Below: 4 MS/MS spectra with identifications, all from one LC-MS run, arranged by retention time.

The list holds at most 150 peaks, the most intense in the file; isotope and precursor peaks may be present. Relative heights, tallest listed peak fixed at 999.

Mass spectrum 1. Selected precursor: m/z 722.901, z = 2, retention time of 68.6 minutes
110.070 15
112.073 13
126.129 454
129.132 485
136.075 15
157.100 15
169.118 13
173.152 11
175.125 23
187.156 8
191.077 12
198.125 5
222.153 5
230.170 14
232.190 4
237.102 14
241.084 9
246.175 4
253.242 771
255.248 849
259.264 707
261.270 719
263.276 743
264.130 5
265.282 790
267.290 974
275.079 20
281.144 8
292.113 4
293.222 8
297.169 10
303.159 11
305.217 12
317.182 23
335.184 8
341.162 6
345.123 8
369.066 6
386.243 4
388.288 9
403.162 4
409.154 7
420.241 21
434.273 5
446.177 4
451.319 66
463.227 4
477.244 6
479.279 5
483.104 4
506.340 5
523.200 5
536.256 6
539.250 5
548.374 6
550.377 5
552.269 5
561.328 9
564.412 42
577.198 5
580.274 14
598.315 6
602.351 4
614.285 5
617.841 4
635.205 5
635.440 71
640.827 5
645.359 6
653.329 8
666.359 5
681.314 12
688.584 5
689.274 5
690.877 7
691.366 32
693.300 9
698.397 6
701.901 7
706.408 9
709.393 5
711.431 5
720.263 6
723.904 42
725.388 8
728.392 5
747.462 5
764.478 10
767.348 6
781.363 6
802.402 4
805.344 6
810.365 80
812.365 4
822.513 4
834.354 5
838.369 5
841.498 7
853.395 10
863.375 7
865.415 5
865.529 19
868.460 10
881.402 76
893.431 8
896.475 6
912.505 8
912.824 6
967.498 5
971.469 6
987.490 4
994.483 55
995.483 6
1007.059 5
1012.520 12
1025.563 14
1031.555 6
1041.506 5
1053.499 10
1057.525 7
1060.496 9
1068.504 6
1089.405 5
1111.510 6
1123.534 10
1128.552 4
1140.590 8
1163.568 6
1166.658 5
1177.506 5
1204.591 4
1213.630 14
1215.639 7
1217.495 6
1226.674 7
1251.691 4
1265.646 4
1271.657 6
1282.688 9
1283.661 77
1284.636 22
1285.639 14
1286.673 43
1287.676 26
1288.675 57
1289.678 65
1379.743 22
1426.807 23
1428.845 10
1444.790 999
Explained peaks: 451.319: y(1) +K[TMTpro], 564.412: y(2) +L, 635.440: y(3) +A, 764.478: y(4) +E, 865.529: y(5) +T, 1025.563: y(6) +C[Carbamidomethyl], 420.241: b(1) +[TMTpro]-D, 580.274: b(2) +C[Carbamidomethyl], 681.314: b(3) +T, 810.365: b(4) +E, 881.402: b(5) +A, 994.483: b(6) +L, 747.462: y(4)-NH3, 863.375: b(5)-H2O, 552.269: a(2), 653.329: a(3), 1444.790: p, 305.217: intact tag, 126.129: reporter, 129.132: reporter, 995.483: b(6) M+1
Candidate: [TMTpro]-DC[Carbamidomethyl]TEALK[TMTpro] (confidence 0.90)
Calculated monoisotopic mass: 1443.7889 Da | Neutral mass: 1443.787 Da

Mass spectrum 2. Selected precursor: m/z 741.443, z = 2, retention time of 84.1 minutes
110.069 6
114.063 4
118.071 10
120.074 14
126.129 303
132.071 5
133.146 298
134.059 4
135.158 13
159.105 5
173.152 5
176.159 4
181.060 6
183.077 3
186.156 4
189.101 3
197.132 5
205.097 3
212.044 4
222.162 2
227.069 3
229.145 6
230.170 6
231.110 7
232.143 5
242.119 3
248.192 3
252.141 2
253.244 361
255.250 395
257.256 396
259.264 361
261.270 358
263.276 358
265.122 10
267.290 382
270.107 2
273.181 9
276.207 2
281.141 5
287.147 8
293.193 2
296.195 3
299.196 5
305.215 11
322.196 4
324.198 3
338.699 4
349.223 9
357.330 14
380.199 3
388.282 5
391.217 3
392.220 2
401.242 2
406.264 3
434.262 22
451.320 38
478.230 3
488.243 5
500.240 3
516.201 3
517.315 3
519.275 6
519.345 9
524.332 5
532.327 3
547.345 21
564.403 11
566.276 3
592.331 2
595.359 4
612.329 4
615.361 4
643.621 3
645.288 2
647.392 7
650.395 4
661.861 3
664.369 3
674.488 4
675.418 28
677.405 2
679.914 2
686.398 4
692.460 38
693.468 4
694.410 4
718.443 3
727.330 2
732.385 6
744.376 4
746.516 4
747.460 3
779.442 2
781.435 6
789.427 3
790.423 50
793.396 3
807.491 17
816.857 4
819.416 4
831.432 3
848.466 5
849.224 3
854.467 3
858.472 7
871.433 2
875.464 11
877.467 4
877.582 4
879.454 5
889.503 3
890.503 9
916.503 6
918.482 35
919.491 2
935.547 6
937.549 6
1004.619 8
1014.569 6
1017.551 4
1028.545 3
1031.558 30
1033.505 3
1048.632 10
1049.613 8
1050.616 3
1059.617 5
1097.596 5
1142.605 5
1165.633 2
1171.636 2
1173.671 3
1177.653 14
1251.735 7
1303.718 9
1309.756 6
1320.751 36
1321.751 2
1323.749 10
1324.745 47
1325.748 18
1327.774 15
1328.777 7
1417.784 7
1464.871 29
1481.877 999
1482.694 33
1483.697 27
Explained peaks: 451.320: y(1) +K[TMTpro], 564.403: y(2) +L, 692.460: y(3) +Q, 807.491: y(4) +D, 935.547: y(5) +Q, 1048.632: y(6) +L, 434.262: b(1) +[TMTpro]-E, 547.345: b(2) +L, 790.423: b(4) +QD, 918.482: b(5) +Q, 1031.558: b(6) +L, 406.264: a(1), 519.345: a(2), 647.392: a(3), 1481.877: p, 305.215: intact tag, 126.129: reporter, 133.146: reporter, 135.158: reporter, 693.468: y(3) M+1, 919.491: b(5) M+1
Candidate: [TMTpro]-ELQDQLK[TMTpro] (confidence 0.90)
Calculated monoisotopic mass: 1480.8746 Da | Neutral mass: 1480.871 Da

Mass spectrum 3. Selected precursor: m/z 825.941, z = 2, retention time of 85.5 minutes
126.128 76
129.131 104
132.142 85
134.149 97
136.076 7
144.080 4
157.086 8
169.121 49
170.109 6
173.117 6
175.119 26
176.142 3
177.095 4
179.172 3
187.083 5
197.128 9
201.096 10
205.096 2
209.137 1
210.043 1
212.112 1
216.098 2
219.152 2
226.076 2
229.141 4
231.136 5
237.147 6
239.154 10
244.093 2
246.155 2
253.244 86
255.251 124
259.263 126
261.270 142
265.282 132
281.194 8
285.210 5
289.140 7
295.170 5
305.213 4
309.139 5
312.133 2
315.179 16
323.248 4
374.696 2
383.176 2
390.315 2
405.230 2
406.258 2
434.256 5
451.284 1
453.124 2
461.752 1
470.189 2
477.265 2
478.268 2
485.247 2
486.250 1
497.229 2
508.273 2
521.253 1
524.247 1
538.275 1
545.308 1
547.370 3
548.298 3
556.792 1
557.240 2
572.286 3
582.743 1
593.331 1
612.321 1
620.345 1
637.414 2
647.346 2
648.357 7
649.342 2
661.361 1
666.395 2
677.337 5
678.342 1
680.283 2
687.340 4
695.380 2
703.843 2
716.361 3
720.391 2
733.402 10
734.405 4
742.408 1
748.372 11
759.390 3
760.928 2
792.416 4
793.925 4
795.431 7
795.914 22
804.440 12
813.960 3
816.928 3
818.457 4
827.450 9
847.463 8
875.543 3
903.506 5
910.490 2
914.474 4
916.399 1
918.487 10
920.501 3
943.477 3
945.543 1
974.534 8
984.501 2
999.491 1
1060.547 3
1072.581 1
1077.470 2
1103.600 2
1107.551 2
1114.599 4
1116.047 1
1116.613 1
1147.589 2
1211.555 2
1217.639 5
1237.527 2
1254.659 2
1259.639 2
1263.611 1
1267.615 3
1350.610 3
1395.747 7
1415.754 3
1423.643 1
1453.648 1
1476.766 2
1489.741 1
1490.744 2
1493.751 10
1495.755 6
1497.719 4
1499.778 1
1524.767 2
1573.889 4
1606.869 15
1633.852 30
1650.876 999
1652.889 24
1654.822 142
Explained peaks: 175.119: y(1) +R, 733.402: y(6), 804.440: y(7) +A, 903.506: y(8) +V, 974.534: y(9) +A, 1103.600: y(10) +E, 1217.639: y(11) +N, 434.256: b(1) +[TMTpro]-E, 548.298: b(2) +N, 677.337: b(3) +E, 748.372: b(4) +A, 847.463: b(5) +V, 918.487: b(6) +A, 1114.599: b(8) +PV, 1476.766: b(11) +FTN, 716.361: y(6)-NH3, 406.258: a(1), 649.342: a(3), 816.928: p-H2O²⁺, 1650.876: p, 305.213: intact tag, 126.128: reporter, 129.131: reporter, 132.142: reporter, 134.149: reporter, 678.342: b(3) M+1, 734.405: y(6) M+1
Candidate: [TMTpro]-ENEAVAPVFTNR (confidence 0.90)
Calculated monoisotopic mass: 1649.8698 Da | Neutral mass: 1649.867 Da

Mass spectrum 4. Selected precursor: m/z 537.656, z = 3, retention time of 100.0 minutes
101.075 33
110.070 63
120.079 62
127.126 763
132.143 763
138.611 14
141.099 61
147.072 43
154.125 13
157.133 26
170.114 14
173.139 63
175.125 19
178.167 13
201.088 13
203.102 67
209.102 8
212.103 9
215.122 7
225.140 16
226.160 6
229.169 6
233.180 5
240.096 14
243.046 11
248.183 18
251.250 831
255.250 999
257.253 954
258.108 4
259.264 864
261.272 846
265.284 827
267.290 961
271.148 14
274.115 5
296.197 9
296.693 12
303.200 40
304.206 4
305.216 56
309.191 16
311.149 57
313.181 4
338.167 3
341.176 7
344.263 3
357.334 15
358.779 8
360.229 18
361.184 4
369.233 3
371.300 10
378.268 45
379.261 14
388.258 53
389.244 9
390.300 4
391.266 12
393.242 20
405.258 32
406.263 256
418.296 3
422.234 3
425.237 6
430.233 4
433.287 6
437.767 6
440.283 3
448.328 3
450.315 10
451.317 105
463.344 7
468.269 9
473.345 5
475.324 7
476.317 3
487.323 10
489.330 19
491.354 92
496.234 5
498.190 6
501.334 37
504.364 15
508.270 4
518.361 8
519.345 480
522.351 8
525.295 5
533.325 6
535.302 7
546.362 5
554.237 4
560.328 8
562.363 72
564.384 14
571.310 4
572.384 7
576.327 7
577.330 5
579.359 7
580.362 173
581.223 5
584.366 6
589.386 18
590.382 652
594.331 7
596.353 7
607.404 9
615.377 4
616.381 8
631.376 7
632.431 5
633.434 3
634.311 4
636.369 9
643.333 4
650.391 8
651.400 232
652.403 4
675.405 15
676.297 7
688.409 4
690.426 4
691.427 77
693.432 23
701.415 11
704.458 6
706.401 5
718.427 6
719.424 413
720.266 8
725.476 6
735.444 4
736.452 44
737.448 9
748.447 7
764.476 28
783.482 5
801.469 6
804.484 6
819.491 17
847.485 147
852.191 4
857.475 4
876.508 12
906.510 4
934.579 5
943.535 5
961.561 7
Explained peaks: 451.317: y(1) +K[TMTpro], 226.160: y(1)²⁺, 580.362: y(2) +E, 651.400: y(3) +A, 764.476: y(4) +L, 406.263: b(1) +[TMTpro]-T, 519.345: b(2) +I, 590.382: b(3) +A, 719.424: b(4) +E, 847.485: b(5) +Q, 437.767: y(5)-H2O²⁺, 501.334: b(2)-H2O, 701.415: b(4)-H2O, 943.535: b(6)-NH3, 378.268: a(1), 491.354: a(2), 691.427: a(4), 819.491: a(5), 305.216: intact tag, 127.126: reporter, 132.143: reporter, 652.403: y(3) M+1
Candidate: [TMTpro]-TIAEQLAEK[TMTpro] (confidence 0.99)
Calculated monoisotopic mass: 1609.9536 Da | Neutral mass: 1609.946 Da

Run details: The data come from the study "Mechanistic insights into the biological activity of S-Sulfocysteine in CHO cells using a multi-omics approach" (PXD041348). The sample material stems from Cricetulus griseus. Recorded for this sample: run type: fraction series; strain: CHO-K1 GS; material: cells; extract: tryptic peptides, high pH reversed-phase fraction; fraction: fraction 2. The protein sample was treated with trypsin for digestion. MS instrument: timsTOF Pro.